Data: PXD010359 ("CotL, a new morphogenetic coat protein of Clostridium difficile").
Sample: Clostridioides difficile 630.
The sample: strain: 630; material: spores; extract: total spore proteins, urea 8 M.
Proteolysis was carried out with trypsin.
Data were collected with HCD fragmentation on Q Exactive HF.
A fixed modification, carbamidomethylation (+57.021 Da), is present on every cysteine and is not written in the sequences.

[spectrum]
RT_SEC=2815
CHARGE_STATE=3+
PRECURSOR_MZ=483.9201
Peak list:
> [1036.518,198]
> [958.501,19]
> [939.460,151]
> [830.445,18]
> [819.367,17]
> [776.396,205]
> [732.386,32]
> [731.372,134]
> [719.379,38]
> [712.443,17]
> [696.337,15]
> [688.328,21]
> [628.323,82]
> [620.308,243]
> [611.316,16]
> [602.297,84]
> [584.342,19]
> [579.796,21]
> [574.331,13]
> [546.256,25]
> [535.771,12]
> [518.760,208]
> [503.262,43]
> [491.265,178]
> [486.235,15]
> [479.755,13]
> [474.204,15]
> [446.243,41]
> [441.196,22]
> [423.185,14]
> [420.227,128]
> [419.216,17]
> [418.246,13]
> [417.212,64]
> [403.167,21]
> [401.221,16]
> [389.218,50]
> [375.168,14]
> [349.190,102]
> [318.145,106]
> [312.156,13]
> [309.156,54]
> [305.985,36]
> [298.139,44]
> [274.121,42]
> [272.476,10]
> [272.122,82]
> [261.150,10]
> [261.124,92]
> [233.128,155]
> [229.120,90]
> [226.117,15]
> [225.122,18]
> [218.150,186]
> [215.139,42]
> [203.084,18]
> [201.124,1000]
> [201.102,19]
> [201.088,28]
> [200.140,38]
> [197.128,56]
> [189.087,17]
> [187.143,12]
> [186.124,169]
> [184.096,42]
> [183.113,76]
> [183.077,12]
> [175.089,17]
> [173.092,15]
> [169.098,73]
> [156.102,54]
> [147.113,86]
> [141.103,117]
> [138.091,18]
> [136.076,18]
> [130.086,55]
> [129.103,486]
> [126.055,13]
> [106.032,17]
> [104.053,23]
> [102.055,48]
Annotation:
102.055 → Imm-E
104.053 → Imm-M
129.103 → y1-H2O
130.086 → y1-NH3
136.076 → Imm-Y
147.113 → y1
173.092 → int(EA-CO)
175.089 → int(AM-CO)
183.077 → int(EA-H2O)
186.124 → int(GK)
200.140 → y2-H2O
201.088 → int(EA)
201.124 → a2
203.084 → int(AM)
218.150 → y2
229.120 → b2
233.128 → int(PY-CO)
261.124 → int(PY)
272.122 → int(EAA)
274.121 → int(AAM)
318.145 → int(PYG)
349.190 → y3
389.218 → int(KPY)
403.167 → int(EAAM)
417.212 → int(PYGV)
420.227 → y4
446.243 → int(GKPY)
491.265 → y5
518.760 → y10^2
546.256 → int(PYGVE)
602.297 → y6-H2O
611.316 → y12^2
620.308 → y6
719.379 → y7
731.372 → b7
776.396 → y8
830.445 → b8
939.460 → y9
1036.518 → y10
Possible sequences:
1) DLGKPYGVEAAMAK: 99%
Chemical formula: C64H104N16O20S
Calculated mass: 1448.7334 Da
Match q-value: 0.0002
Source protein: Butyryl-CoA dehydrogenase (bcd2, Q18AQ1)
Protein positions: 306-319
Taxon: Clostridioides difficile
Measured neutral mass: 1448.738 Da